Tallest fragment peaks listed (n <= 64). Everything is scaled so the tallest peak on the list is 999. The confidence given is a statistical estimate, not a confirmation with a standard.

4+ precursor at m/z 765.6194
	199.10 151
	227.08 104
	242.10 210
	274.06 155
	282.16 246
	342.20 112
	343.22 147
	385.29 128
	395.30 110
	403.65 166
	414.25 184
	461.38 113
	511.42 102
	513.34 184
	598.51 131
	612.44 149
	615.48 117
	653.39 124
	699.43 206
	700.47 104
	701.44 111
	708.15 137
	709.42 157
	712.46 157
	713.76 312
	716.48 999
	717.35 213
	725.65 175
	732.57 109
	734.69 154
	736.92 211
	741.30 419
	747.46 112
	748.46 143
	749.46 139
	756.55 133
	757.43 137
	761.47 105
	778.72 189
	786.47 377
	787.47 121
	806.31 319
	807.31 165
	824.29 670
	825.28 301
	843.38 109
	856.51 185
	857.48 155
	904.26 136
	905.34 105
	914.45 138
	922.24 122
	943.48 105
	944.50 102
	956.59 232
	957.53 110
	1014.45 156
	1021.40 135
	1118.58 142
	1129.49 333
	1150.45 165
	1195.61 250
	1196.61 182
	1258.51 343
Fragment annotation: 716.48 -> b18+++; 741.30 -> precursor-H3PO4++++; 786.47 -> y8+; 713.76 -> y20+++; 1195.61 -> y12+; 956.59 -> y18++; 242.10 -> y2+; 699.43 -> y7+; 513.34 -> y5+; 414.25 -> y4+; 1196.61 -> y12+ 13C; 709.42 -> b6-H3PO4+; 734.69 -> y14++; 199.10 -> b2-H3PO4+; 612.44 -> y6+; 343.22 -> y3+; 914.45 -> y9+; 1021.40 -> y19++; 598.51 -> y12++; 922.24 -> b7+; 787.47 -> y8+ 13C; 461.38 -> b8-H3PO4++; 747.46 -> b12++; 761.47 -> precursor-H2O++++; 700.47 -> y7+ 13C
Possible identities:
1. ES(+79.97)R(+10.01)QESDPEDDDVK(+8.01)K(+8.01)PALQSSVVATSK(+8.01)	0.80
2. ESR(+10.01)QES(+79.97)DPEDDDVK(+8.01)K(+8.01)PALQSSVVATSK(+8.01)	0.20
Same sequence; the site is what is uncertain.
Protein: Pinin (PNN, Q9H307)
Species: Homo sapiens
Measured neutral mass: 3058.448 Da

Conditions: The sample material stems from Homo sapiens. Acquired on Orbitrap Fusion. Fragment m/z values are accurate only to about 0.5.